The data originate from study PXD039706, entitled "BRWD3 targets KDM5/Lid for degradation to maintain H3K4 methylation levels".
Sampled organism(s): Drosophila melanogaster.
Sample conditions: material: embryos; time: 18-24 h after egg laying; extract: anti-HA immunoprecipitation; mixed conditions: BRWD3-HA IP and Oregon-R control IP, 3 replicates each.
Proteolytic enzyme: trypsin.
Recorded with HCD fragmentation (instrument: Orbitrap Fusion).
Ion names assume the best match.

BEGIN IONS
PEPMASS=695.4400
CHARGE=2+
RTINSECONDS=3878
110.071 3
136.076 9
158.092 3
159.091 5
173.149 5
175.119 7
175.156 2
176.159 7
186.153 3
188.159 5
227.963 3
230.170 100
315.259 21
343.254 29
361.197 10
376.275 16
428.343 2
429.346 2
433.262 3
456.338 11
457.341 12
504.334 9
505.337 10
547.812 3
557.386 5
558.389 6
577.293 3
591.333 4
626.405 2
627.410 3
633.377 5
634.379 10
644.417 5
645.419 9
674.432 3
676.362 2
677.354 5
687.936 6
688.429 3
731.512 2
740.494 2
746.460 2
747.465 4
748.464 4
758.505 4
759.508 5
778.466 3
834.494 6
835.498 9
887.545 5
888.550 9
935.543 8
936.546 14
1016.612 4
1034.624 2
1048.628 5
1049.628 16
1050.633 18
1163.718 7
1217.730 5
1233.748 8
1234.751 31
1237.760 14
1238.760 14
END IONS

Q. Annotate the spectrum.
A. 230.17 [tag ion], 343.25 [b1], 315.26 [a1], 376.28 [y1], 456.34 [b2], 504.33 [y2], 633.38 [y3], 557.39 [b3], 644.42 [b4], 626.41 [b4-H2O], 746.46 [y4], 428.34 [a2]

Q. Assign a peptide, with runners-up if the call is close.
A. (tmt)-IITSIEQK(tmt) (0.99)

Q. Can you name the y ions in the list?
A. y1, y2, y3 and y4.

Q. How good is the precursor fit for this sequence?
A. Error +0.7 ppm vs. calculated m/z 695.4395.